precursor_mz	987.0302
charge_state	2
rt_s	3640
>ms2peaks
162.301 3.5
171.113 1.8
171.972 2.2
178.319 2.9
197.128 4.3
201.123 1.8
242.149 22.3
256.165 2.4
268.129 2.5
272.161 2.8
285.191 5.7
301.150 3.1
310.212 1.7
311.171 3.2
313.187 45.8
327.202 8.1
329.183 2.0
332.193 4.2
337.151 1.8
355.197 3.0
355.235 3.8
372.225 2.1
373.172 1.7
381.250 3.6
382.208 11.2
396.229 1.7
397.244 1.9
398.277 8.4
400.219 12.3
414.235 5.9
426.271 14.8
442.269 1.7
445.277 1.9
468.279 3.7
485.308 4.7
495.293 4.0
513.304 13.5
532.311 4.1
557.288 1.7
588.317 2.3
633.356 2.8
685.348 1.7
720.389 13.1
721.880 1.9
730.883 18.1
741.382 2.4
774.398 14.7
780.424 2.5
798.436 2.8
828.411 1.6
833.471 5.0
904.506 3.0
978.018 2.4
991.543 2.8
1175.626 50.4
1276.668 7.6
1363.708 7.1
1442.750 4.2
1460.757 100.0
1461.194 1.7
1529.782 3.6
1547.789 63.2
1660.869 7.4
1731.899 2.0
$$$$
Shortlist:
1) AAVAISPSTPSSAISTSLGQK - 99%
Modified residues: none
Chemical formula: C84H145N23O31
Precursor mass error: -0.9 ppm
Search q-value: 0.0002
Neutral mass: 1972.046 Da
Order taken from the database: A1-V3, P10-S11, G19-K21
Fragment assignments: 171.11 AV internal, 201.12 IS internal, 242.15 b3, 272.16 AIS internal, 285.19 a4, 313.19 b4, 332.19 y3, 355.24 AVAI internal, 373.17 SPST internal, 398.28 a5, 426.27 b5, 445.28 y4, 485.31 a6, 495.29 b6-18, 513.30 b6, 532.31 y5, 588.32 y12(2+), 633.36 y6, 720.39 y7, 721.88 y15-18(2+), 730.88 y15(2+), 774.40 y16(2+), 780.42 b9-18, 798.44 b9, 833.47 y8, 904.51 y9, 978.02 precursor-18(2+), 991.54 y10, 1175.63 y12, 1276.67 y13, 1363.71 y14, 1442.75 y15-18, 1460.76 y15, 1529.78 y16-18, 1547.79 y16, 1660.87 y17, 1731.90 y18

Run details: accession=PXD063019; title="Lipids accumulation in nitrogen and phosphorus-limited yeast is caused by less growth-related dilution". Species listed for the study: Yarrowia lipolytica and Rhodotorula toruloides. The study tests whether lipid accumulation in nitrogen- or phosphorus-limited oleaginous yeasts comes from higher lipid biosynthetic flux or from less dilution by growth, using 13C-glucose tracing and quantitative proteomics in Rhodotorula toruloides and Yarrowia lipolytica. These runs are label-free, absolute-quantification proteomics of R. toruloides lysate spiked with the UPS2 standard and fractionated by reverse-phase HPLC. Sample details: strain: IFO0880; material: cells; method: label-free data-dependent acquisition, Orbitrap Fusion Lumos. Enzymatic digestion was performed using trypsin. Fragmentation mode: HCD.